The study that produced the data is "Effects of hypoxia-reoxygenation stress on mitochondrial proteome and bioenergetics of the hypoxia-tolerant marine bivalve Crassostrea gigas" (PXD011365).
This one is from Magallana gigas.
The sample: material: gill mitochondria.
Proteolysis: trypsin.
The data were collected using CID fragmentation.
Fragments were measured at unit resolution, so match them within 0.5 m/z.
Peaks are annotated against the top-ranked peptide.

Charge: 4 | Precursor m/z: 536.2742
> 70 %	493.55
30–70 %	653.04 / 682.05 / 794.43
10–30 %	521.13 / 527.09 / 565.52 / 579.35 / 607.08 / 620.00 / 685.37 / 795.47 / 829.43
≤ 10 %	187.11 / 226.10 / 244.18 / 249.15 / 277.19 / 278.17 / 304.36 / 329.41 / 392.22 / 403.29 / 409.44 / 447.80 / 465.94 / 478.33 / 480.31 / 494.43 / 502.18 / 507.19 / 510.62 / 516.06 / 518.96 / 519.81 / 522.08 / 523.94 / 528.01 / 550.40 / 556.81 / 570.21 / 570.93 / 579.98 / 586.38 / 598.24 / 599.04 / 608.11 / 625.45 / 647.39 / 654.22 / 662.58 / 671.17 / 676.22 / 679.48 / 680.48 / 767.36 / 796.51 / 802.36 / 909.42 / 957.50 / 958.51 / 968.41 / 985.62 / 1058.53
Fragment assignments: y8 at 985.62 | y8++ at 493.55 | y10++ at 607.08 | y15+++ at 620.00 | y16+++ at 653.04 | y17+++ at 682.05 | b2 at 187.11 | b7 at 802.36 | b8++ at 465.94 | b9 at 1058.53 | b10++ at 579.35 | b9-H2O++ or b9-NH3++ at 521.13
Candidate: VSVTHDYQQVPAYITHQR [confident, 99%]
Elemental formula: C95H144N28O29
Calculated mass: 2141.0654 Da
Precursor error: +1.1 ppm
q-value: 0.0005
Order taken from the database: T4-Y7, P11-R18